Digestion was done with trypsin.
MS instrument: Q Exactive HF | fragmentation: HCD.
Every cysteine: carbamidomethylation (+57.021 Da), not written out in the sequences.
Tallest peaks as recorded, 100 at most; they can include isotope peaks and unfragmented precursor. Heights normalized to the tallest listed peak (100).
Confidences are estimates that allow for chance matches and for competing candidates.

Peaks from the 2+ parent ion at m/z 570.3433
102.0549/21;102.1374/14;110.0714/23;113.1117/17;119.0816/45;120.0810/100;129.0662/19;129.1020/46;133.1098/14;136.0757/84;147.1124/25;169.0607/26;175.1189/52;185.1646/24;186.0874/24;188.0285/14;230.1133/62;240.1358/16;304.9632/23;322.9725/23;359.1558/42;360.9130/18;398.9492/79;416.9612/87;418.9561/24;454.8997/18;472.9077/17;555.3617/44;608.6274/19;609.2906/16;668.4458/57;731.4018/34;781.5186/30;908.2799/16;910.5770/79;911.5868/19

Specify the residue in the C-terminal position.
R (arginine).

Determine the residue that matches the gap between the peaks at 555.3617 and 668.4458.
The gap is 113.0841, which matches leucine or isoleucine (L/I), residue mass 113.0841.

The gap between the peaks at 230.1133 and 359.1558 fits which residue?
The residue matching the gap of 129.0425 is glutamate (E), residue mass 129.0426.

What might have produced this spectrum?
TQEILGPLIR (0.99)

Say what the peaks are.
y8: 910.5770
b2: 230.1133
y6: 668.4458
y1: 175.1189
y5: 555.3617
b3: 359.1558
imm. E: 102.0549
y8 isotope: 911.5868

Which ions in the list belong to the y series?
y1, y5, y6 and y8.

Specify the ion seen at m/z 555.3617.
The annotation at m/z 555.3617 is y5, which stands for the last 5 residues (GPLIR), charge 1+.